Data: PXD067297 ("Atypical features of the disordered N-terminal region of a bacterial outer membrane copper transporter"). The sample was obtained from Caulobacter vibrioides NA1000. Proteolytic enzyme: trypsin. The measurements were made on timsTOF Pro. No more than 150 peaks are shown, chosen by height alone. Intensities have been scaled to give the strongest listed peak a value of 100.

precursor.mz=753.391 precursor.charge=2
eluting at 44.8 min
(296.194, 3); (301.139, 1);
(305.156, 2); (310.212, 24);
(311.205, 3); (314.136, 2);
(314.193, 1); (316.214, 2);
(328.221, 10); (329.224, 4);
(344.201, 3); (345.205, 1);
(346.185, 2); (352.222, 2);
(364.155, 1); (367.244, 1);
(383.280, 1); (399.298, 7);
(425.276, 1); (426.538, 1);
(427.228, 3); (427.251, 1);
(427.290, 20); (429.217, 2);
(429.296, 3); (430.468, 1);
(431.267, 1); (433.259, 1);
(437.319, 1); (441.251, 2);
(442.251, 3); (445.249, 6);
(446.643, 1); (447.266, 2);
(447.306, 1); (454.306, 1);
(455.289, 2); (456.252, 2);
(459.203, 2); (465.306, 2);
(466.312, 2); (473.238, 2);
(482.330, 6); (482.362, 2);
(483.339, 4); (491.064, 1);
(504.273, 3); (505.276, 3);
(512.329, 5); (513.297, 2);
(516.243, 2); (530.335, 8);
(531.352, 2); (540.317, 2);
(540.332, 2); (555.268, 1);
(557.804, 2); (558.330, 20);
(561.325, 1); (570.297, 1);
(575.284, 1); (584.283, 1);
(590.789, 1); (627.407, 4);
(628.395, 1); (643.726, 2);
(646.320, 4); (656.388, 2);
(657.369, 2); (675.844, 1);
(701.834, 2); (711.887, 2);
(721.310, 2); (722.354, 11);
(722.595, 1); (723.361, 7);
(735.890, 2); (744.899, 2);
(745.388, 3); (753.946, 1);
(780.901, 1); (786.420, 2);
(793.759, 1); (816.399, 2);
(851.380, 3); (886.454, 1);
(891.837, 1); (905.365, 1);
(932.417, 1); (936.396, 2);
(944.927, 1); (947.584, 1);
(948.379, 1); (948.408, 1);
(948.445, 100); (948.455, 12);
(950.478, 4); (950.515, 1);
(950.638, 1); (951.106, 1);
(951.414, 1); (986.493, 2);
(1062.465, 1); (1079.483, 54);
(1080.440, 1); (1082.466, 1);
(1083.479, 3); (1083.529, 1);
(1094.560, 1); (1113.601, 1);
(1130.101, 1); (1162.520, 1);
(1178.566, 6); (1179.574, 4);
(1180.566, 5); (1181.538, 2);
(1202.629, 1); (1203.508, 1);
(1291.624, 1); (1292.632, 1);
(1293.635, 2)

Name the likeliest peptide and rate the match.
LTLVMPESMSIER
How sure: 0.99

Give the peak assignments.
948.45: y8 | 1079.48: y9 | 310.21: b3-H2O | 427.29: b4 | 558.33: b5 | 722.35: y6 | 328.22: b3 | 530.34: a5 | 723.36: y6 isotope | 399.30: a4 | 445.25: internal TLVM | 1178.57: y10 | 329.22: b3 isotope | 646.32: y11++ | 1179.57: y10 isotope | 851.38: y7 | 344.20: internal LVM | 504.27: y4 | 441.25: internal LVMP | 540.32: b5-H2O | 314.14: internal PES | 345.21: internal LVM isotope | 1062.47: y9-NH3 | 1202.63: b11 | 1291.62: y11

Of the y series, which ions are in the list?
y4, y6, y7, y8, y9, y10 and y11.

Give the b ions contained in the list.
b3, b4, b5 and b11.

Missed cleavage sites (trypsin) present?
Missed cleavages: none.